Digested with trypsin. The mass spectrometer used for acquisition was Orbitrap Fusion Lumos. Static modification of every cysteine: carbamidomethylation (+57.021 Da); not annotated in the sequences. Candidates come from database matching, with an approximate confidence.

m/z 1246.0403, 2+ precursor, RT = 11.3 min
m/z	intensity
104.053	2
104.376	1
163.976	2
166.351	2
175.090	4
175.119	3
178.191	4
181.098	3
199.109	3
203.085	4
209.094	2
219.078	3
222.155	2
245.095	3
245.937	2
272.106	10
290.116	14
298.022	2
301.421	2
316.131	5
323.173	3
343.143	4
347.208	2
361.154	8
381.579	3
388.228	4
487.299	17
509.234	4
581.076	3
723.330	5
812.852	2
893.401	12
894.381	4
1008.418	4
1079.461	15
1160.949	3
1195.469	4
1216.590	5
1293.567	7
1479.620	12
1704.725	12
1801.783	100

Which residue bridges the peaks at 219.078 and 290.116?
The distance between the peaks is 71.038, which fits the residue mass of alanine (A), 71.037.

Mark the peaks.
175.12 y(1)
388.23 y(3)
487.30 y(4)
893.40 y(7)
1008.42 y(8)
1079.46 y(9)
1293.57 y(11)
1479.62 y(13)
1704.73 y(15)
1801.78 y(16)
219.08 b(2)
290.12 b(3)
272.11 b(3)-H2O
175.09 internal-AM-CO
181.10 internal-PT-H2O
199.11 internal-PT
203.09 internal-AM
323.17 internal-PPQ
361.15 internal-SAMA
509.23 internal-PPQGE
104.05 immonium M

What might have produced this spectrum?
#1 MSAMAPTPPQGEVDADCMDVNVR | 0.90
#2 MSAAMPTPPQGEVDADCMDVNVR | 0.10